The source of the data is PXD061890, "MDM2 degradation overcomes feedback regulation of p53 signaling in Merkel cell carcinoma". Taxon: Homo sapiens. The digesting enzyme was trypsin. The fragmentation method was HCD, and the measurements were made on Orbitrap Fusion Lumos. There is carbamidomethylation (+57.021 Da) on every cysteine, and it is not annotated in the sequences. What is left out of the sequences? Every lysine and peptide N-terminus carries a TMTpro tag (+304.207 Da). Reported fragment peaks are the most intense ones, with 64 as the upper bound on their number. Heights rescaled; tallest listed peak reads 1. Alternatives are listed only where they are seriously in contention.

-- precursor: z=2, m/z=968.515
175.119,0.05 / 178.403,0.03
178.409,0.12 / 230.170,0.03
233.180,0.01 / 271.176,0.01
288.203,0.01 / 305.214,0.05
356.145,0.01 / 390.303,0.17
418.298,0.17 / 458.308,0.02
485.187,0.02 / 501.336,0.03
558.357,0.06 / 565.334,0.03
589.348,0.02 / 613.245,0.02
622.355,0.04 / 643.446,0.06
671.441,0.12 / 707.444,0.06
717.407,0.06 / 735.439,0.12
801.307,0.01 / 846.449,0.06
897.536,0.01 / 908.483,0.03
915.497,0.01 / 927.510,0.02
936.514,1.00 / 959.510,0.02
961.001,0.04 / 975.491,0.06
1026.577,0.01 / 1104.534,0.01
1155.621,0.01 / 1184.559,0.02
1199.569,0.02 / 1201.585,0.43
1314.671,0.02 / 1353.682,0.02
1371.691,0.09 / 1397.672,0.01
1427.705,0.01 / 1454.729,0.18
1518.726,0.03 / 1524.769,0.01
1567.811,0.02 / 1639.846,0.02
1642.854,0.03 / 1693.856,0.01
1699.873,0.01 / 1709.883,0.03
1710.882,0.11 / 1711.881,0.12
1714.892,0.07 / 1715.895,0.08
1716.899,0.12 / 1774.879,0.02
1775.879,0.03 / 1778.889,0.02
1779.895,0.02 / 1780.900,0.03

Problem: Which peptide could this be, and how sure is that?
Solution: IM(ox)GIPEEEQMGLLR [confident]

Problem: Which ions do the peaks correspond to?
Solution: 175.119 (y1) | 288.203 (y2) | 458.308 (y4) | 589.348 (y5) | 717.407 (y6) | 846.449 (y7) | 975.491 (y8) | 1104.534 (y9) | 1201.585 (y10) | 1314.671 (y11) | 1371.691 (y12) | 1518.726 (y13) | 418.298 (b1) | 565.334 (b2) | 622.355 (b3) | 735.439 (b4) | 271.176 (y2-NH3) | 1184.559 (y10-NH3) | 1353.682 (y12-H2O) | 1454.729 (y13-CH4SO) | 501.336 (b2-CH4SO) | 558.357 (b3-CH4SO) | 671.441 (b4-CH4SO) | 897.536 (b6-CH4SO) | 1026.577 (b7-CH4SO) | 1155.621 (b8-CH4SO) | 390.303 (a1) | 707.444 (a4) | 936.514 (precursor-CH4SO²⁺) | 959.510 (precursor-H2O²⁺) | 356.145 (internal PEE) | 485.187 (internal PEEE) | 613.245 (internal PEEEQ) | 305.214 (whole tag)

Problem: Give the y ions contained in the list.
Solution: y1, y2, y4, y5, y6, y7, y8, y9, y10, y11, y12 and y13.

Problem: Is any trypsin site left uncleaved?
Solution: None.

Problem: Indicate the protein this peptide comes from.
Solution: Myosin-9 (MYH9, P35579), residues 328 to 341.

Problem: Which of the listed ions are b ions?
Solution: b1, b2, b3 and b4.